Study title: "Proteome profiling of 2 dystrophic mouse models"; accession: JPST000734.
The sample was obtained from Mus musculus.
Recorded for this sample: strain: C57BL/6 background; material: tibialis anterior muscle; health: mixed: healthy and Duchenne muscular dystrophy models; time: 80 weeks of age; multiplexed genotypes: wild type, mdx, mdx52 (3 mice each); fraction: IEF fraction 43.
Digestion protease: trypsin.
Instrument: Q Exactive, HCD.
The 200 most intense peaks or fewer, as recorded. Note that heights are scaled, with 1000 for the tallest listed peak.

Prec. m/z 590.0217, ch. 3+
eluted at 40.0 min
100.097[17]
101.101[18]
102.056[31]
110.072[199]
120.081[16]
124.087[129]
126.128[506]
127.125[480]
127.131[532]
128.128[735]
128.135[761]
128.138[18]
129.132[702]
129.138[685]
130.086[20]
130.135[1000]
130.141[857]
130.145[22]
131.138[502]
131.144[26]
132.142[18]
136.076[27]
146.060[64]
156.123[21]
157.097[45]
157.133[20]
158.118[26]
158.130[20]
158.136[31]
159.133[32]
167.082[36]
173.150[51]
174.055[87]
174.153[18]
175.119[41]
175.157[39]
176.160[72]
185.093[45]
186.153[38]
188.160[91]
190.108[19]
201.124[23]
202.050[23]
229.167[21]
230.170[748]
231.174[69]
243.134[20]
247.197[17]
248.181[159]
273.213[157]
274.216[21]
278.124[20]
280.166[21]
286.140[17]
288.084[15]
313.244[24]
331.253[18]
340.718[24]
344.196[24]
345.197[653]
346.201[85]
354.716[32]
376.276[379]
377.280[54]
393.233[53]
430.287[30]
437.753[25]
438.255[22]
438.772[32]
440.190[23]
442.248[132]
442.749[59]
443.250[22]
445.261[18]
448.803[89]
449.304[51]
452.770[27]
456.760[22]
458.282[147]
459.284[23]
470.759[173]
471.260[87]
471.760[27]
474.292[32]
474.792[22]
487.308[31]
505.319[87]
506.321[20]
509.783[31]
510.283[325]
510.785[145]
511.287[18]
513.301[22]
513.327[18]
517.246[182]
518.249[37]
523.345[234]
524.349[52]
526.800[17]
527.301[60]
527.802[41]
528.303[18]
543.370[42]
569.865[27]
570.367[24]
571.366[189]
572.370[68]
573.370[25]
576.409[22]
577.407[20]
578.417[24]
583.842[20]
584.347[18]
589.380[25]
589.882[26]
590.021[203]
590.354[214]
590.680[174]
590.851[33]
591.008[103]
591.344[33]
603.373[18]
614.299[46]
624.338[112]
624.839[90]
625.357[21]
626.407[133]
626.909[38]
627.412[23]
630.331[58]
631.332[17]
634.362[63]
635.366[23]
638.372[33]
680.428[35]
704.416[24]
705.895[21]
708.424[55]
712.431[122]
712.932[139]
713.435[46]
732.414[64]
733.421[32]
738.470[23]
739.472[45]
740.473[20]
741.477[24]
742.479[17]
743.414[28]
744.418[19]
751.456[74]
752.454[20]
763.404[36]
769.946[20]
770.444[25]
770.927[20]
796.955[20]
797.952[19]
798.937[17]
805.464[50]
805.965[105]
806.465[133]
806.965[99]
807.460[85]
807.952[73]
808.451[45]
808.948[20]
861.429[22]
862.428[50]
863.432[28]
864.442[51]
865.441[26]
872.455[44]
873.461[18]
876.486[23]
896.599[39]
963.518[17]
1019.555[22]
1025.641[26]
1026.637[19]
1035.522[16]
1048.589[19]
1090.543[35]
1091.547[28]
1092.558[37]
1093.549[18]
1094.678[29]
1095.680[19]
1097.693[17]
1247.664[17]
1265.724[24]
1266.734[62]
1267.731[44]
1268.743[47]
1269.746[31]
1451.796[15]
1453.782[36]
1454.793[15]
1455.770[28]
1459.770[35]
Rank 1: [+229.1629]-N[+0.9840]GDILEYK[+229.1629]K[+229.1629] 0.99
Error: +2.6 ppm
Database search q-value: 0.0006
Source protein: Talin-2 (Tln2, Q71LX4)
Organism: Mus musculus
Neutral mass: 1767.043 Da
What each peak is: 376.28 -> y1, 896.60 -> y3, 448.80 -> y3++, 1025.64 -> y4, 513.33 -> y4++, 569.87 -> y5++, 626.41 -> y6++, 712.43 -> y8++, 345.20 -> b1, 517.25 -> b3, 630.33 -> b4, 743.41 -> b5, 872.46 -> b6, 1035.52 -> b7, 590.02 -> prec+++, 286.14 -> int GDI, 102.06 -> imm(E), 136.08 -> imm(Y), 230.17 -> intact tag, 126.13 -> reporter ion, 127.13 -> reporter ion, 127.13 -> reporter ion, 128.13 -> reporter ion, 128.14 -> reporter ion, 128.14 -> reporter ion, 129.13 -> reporter ion, 129.14 -> reporter ion, 130.14 -> reporter ion, 130.14 -> reporter ion, 130.15 -> reporter ion, 131.14 -> reporter ion, 131.14 -> reporter ion, 132.14 -> reporter ion isotope, 231.17 -> intact tag isotope, 346.20 -> b1 isotope, 377.28 -> y1 isotope, 449.30 -> y3++ isotope, 518.25 -> b3 isotope, 570.37 -> y5++ isotope, 590.35 -> prec+++ isotope, 626.91 -> y6++ isotope, 627.41 -> y6++ 2nd isotope, 631.33 -> b4 isotope, 712.93 -> y8++ isotope, 713.44 -> y8++ 2nd isotope, 744.42 -> b5 isotope, 873.46 -> b6 isotope, 1026.64 -> y4 isotope